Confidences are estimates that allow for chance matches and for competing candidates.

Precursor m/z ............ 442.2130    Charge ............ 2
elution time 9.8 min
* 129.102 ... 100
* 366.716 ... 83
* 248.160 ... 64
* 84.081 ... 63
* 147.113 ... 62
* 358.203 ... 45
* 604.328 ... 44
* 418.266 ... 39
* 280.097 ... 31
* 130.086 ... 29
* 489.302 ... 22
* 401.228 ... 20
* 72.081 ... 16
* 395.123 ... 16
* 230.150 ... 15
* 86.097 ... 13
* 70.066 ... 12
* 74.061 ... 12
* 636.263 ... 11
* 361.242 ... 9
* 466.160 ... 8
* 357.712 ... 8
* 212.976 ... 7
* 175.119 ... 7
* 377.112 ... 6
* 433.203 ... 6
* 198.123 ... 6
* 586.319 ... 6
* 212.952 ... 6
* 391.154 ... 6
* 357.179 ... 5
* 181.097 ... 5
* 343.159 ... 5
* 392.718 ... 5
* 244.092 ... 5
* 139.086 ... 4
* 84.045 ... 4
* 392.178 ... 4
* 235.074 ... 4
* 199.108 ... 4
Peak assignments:
  74.06 T immonium
  84.08 K-NH3 immonium
  86.10 L/I immonium
  129.10 y1-H2O
  130.09 y1-NH3
  147.11 y1
  230.15 y2-H2O
  244.09 internal DAG
  248.16 y2
  280.10 b2
  357.18 internal DAGL
  357.71 y7-H2O^2+
  358.20 y7-NH3^2+
  361.24 y3
  366.72 y7^2+
  377.11 b3-H2O
  395.12 b3
  418.27 y4
  433.20 p-H2O^2+
  466.16 b4
  489.30 y5
  586.32 y6-H2O
  604.33 y6
  636.26 b6
Peptide call: C(+47.98)KDAGLTK (highly likely, 90%)
Modifications: trioxidation on C1
Precursor error: -0.3 ppm
Observed mass: 882.411 Da

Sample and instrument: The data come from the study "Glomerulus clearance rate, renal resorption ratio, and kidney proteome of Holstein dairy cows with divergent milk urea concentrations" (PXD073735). Species of origin: Bos taurus. Recorded for this sample: strain: German Holstein; material: kidney cortex and medulla; medium: total mixed ration, 15% crude protein. Peptides were produced with trypsin as the protease. What were the spectra measured on? Q Exactive HF.